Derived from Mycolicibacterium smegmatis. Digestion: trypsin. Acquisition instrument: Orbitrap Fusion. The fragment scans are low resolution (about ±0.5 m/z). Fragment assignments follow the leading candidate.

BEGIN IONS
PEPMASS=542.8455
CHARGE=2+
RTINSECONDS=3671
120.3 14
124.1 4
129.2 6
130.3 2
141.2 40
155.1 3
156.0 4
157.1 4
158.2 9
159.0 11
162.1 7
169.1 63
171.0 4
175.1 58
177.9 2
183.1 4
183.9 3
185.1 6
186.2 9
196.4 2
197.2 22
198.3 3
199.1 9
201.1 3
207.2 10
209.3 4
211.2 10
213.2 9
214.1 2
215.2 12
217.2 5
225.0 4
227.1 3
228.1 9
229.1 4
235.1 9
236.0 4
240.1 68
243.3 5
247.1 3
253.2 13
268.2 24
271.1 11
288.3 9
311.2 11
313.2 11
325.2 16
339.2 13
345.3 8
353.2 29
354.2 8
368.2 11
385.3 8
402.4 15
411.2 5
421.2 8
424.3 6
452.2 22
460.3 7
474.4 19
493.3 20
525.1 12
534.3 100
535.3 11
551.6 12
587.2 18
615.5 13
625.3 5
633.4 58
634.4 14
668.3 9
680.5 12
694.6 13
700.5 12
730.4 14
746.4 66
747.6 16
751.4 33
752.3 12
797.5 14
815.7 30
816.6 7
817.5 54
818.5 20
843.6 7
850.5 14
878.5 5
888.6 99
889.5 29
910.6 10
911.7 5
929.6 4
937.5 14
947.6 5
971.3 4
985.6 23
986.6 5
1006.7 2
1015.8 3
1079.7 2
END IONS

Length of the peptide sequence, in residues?
9 residues.

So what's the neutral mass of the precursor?
It comes to 1083.676 Da, via (m/z − 1.00728) × 2.

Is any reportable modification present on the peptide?
None.

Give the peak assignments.
y_1 +R	175.1
y_2 +L	288.3
y_4 +SV	474.4
y_6 +IL	700.5
y_7 +D	815.7
b_3 +LRD	385.3
b_7	797.5
b_8 +L	910.6
y_1-H2O	157.1
y_1-NH3	158.2
y_2-NH3	271.1
b_2-NH3	253.2
b_3-NH3	368.2
b_6-H2O	680.5
precursor-H2O++	534.3
y_7 M+1	816.6
b_8 M+1	911.7

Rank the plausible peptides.
LRDILSVLR (99%)

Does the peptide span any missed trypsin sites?
1 skipped, after R2.

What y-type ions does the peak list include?
y1, y2, y4, y6 and y7.

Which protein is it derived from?
Multifunctional 2-oxoglutarate metabolism enzyme (kgd, A0R2B1), residues 432 to 440.